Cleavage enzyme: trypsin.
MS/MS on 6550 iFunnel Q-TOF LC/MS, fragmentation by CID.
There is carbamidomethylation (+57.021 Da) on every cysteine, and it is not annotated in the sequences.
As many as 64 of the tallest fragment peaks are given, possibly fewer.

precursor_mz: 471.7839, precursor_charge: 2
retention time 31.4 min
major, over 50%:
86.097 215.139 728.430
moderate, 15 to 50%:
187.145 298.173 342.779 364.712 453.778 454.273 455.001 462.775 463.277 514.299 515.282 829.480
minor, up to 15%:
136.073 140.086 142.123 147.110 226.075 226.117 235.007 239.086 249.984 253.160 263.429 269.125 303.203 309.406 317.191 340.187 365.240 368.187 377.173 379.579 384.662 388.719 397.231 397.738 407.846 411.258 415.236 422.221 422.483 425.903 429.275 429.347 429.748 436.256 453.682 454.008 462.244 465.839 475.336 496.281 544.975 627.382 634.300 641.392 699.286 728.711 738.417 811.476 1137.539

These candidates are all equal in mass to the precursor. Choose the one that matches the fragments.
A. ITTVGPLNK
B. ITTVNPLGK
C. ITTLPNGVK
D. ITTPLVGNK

C = ITTLPNGVK. How many b and y ions match? 7 for A, 7 for B, 10 for C and 7 for D.

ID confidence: secure
Assignments:
| m/z | ion |
|---|---|
| 86.097 | immonium L/I |
| 215.139 | b2 |
| 728.430 | y7 |
| 187.145 | a2 |
| 829.480 | y8 |
| 514.299 | y5 |
| 463.277 | precursor-NH3++ |
| 462.775 | precursor-H2O++ |
| 298.173 | b3-H2O |
| 364.712 | y7++ |
| 627.382 | y6 |
| 411.258 | b4-H2O |
| 415.236 | y8++ |
| 429.275 | b4 |
| 303.203 | y3 |
| 811.476 | y8-H2O |
| 269.125 | internal-PNG |
| 147.110 | y1 |